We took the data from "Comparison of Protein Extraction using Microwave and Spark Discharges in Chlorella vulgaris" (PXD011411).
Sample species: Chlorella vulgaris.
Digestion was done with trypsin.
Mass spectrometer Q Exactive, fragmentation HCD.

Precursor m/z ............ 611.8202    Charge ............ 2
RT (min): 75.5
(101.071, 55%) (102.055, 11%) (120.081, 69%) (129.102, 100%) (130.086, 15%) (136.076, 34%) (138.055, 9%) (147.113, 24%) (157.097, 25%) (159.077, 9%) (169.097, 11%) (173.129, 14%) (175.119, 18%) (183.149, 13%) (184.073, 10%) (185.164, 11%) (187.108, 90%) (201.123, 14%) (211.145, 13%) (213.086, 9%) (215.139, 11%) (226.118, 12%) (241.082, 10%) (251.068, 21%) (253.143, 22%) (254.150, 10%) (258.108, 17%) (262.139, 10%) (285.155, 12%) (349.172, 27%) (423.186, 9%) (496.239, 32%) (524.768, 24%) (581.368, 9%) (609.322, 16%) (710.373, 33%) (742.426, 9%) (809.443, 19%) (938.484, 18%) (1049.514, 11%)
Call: GVQEVTLFSDK (99%)
Chemical formula: C54H87N13O19; Calculated monoisotopic mass: 1221.6241 Da; Mass error: +1.4 ppm; Intensity explained: 63%; Cleavages seen: 9 of 10; Protein's organism: Chlorella vulgaris; Order taken from the database: G1-V2
Matched peaks: 101.07 immonium Q; 102.06 immonium E; 120.08 immonium F; 129.10 a2; 130.09 y1-NH3; 147.11 y1; 157.10 b2; 173.13 VT-CO internal; 201.12 VT internal; 215.14 TL internal; 258.11 QE internal; 262.14 y2; 285.16 b3; 349.17 y3; 496.24 y4; 524.77 y9-H2O²⁺; 609.32 y5; 710.37 y6; 809.44 y7; 938.48 y8; 1049.51 y9-NH3